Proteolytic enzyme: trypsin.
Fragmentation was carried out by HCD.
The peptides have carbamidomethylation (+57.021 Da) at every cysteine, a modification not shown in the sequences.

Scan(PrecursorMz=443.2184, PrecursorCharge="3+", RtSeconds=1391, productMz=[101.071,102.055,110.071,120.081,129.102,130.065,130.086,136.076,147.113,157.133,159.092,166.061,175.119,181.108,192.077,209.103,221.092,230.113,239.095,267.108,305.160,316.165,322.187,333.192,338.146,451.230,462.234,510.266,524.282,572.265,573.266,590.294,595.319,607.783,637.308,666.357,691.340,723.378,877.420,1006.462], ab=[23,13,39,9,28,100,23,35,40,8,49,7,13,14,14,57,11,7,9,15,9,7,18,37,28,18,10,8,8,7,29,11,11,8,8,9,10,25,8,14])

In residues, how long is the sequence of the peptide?
Its length is 10 residues.

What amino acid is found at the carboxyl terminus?
The residue is lysine (K).

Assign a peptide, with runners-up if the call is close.
IAHEWTQEWK (99%)

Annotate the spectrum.
147.113: y(1), 333.192: y(2), 462.234: y(3), 590.294: y(4), 691.340: y(5), 877.420: y(6), 1006.462: y(7), 572.265: y(8)^2, 607.783: y(9)^2, 322.187: b(3), 451.230: b(4), 637.308: b(5), 129.102: y(1)-H2O, 130.086: y(1)-NH3, 316.165: y(2)-NH3, 573.266: y(4)-NH3, 157.133: a(2), 181.108: internal-AH-CO, 209.103: internal-AH, 230.113: internal-TQ, 267.108: internal-HE, 338.146: internal-AHE, 101.071: Q immonium, 102.055: E immonium, 110.071: H immonium, 159.092: W immonium

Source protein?
Growth hormone receptor (Ghr, P16882), residues 98 to 107.

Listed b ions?
b3, b4 and b5.

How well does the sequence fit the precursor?
The expected m/z is 443.2192, making the error -1.7 ppm.